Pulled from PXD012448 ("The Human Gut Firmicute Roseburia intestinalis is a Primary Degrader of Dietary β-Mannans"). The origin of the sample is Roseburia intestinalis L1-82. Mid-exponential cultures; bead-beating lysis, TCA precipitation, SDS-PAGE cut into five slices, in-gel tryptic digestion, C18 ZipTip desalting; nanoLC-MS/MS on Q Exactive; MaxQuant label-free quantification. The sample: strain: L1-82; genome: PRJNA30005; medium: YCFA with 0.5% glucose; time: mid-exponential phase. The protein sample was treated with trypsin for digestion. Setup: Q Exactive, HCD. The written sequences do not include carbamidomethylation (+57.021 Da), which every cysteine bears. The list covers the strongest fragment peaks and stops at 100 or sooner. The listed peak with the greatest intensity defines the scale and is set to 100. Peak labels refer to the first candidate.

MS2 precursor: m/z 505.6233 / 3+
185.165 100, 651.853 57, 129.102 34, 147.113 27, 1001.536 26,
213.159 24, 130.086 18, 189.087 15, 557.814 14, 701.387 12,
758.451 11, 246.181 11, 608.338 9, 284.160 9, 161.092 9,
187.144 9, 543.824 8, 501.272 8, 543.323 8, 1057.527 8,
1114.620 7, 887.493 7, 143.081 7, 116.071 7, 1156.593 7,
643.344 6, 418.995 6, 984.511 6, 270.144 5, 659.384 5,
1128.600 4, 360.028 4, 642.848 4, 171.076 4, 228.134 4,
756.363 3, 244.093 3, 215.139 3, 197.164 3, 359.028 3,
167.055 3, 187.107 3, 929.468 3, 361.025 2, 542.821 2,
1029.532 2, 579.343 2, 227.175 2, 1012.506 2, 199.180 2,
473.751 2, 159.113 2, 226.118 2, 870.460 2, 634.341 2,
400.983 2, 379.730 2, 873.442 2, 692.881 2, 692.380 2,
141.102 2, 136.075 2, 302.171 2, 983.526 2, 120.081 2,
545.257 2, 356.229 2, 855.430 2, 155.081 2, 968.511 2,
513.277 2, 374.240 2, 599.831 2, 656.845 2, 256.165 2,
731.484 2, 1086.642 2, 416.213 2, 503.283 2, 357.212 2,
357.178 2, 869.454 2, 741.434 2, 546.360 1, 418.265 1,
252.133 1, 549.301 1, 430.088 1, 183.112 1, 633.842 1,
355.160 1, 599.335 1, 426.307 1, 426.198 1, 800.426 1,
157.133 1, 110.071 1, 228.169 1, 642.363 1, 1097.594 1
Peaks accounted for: {"y1 +K": 147.113, "y2 +V": 246.181, "y3 +Q": 374.240, "y4 +E": 503.283, "y5 +R": 659.384, "y6 +V": 758.451, "y6²⁺": 379.730, "y7 +E": 887.493, "y8 +N": 1001.536, "y8²⁺": 501.272, "y9 +I": 1114.620, "y9²⁺": 557.814, "y10²⁺ +T": 608.338, "y11²⁺ +S": 651.853, "y12²⁺ +V": 701.387, "b2 +IV": 213.159, "y1-H2O": 129.102, "y1-NH3": 130.086, "y2-H2O": 228.169, "y3-H2O": 356.229, "y3-NH3": 357.212, "y7-NH3": 870.460, "y8-H2O": 983.526, "y8-NH3": 984.511, "y9-NH3": 1097.594, "y9-NH3²⁺": 549.301, "y10-H2O²⁺": 599.335, "y10-NH3²⁺": 599.831, "y11-H2O²⁺": 642.848, "y11-NH3²⁺": 643.344, "y12-H2O²⁺": 692.380, "y12-NH3²⁺": 692.881, "a2": 185.165, "int VS-CO": 159.113, "int ST-CO": 161.092, "int ST-H2O": 171.076, "int VS": 187.107, "int TI-CO": 187.144, "int ST": 189.087, "int TI": 215.139, "int IN": 228.134, "int NE": 244.093, "int STI-H2O": 284.160, "int STI": 302.171, "int INE": 357.178, "int STIN": 416.213, "int VREQ": 513.277}
Candidates:
#1 IVSTINEVREQVK, probability 99%
Chemical formula: C65H115N19O22 | Cleavages seen: 12 of 12 | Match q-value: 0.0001 | From protein: Pantothenate synthetase (panC, C7GCJ0) | Species: Roseburia intestinalis | Order not shown by the fragments: none